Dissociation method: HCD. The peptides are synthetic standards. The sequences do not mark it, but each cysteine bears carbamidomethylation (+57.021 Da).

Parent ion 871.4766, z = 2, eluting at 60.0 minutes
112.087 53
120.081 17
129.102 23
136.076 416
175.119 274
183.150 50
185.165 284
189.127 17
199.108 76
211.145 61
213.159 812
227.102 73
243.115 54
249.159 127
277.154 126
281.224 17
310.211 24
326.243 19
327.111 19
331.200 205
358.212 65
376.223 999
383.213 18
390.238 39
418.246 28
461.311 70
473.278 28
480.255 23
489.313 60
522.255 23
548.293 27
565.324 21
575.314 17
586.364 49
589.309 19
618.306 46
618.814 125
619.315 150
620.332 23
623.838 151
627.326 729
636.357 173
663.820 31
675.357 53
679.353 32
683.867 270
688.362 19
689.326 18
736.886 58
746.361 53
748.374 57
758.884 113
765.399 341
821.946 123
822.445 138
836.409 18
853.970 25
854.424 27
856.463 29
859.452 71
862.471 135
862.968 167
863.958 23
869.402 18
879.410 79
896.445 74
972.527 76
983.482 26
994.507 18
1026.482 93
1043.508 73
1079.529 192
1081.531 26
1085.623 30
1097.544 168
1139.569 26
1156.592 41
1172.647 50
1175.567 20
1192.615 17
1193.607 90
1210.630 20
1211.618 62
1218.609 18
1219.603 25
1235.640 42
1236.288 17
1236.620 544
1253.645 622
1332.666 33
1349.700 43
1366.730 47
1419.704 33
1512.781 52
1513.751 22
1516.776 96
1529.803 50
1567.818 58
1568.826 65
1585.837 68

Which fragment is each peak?
y1+ +R (175.119), y4+ +FSR (565.324), y5+ +A (636.357), y6+ +E (765.399), y7+ +M (896.445), y8+ +F (1043.508), y8++ (522.255), y9+ +L (1156.592), y10+ +P (1253.645), y10++ (627.326), y11+ +L (1366.730), y11++ (683.867), y12+ +Y (1529.803), y13++ +L (821.946), b2+ +VL (213.159), b3+ +Y (376.223), b5+ +LP (586.364), y4-NH3+ (548.293), y6-NH3+ (748.374), y7-NH3+ (879.410), y8-NH3+ (1026.482), y9-NH3+ (1139.569), y10-H2O+ (1235.640), y10-NH3+ (1236.620), y10-NH3++ (618.814), y11-NH3+ (1349.700), y11-NH3++ (675.357), b3-H2O+ (358.212), a2+ (185.165), p-H2O++ (862.471), p-NH3++ (862.968), LP-CO internal (183.150), LP internal (211.145), LY-CO internal (249.159), LY internal (277.154), LYL internal (390.238), Imm-R-NH3 (112.087), Imm-F (120.081), Imm-Y (136.076), y10-NH3++ isotope (619.315), y13++ isotope (822.445)

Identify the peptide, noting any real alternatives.
VLYLPLFMEAFSRR, 0.99

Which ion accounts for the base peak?
The ion observed at m/z 376.223 is b3+. It represents the first 3 residues (VLY), charge 1+.

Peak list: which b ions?
b2, b3 and b5.